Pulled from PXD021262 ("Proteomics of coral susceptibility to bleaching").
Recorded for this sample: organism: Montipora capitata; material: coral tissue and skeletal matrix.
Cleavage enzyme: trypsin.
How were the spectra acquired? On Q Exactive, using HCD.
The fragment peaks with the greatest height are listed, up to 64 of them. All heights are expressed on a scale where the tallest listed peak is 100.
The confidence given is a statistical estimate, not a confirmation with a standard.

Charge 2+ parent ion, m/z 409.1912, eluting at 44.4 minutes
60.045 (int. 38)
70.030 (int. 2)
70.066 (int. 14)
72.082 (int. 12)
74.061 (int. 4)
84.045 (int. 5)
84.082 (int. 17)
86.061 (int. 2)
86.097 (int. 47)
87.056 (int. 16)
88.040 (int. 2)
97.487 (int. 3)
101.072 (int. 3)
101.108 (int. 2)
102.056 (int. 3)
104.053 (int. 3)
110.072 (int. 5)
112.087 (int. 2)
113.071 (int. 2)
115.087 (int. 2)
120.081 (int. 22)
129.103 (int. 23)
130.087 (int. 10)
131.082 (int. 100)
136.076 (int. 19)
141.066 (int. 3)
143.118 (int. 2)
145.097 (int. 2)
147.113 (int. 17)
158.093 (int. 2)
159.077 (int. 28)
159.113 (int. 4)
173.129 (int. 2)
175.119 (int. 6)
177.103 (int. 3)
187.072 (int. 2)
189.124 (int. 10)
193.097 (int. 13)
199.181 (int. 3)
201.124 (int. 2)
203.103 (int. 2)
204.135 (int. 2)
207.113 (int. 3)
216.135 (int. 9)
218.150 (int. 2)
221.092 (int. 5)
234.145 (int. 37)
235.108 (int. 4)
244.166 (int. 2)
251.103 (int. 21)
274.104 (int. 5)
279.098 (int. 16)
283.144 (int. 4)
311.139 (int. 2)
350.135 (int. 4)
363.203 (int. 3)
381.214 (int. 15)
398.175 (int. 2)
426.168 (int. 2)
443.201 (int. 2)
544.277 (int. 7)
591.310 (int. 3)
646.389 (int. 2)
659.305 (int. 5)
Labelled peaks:
60.045,a1
84.082,immonium K-NH3
88.040,immonium D
101.108,immonium K
120.081,immonium F
129.103,y1-H2O
130.087,y1-NH3
131.082,a2
136.076,immonium Y
141.066,b2-H2O
147.113,y1
159.077,b2
187.072,int. AD
207.113,int. FS-CO
216.135,y2-H2O
234.145,y2
235.108,int. FS
251.103,int. DY-CO
274.104,b3
279.098,int. DY
283.144,int. YF-CO
311.139,int. YF
350.135,int. ADY
363.203,y3-H2O
381.214,y3
426.168,int. DYF
544.277,y4
659.305,y5
Interpretation: SADYFSK
Reliability: very high, 99%
Chemical formula: C37H52N8O13
Theoretical neutral mass: 816.3654 Da
Matched intensity: 68%
Cleavages seen: 5 of 6
Observed mass: 816.368 Da
Residues whose order the peaks leave open: S1-A2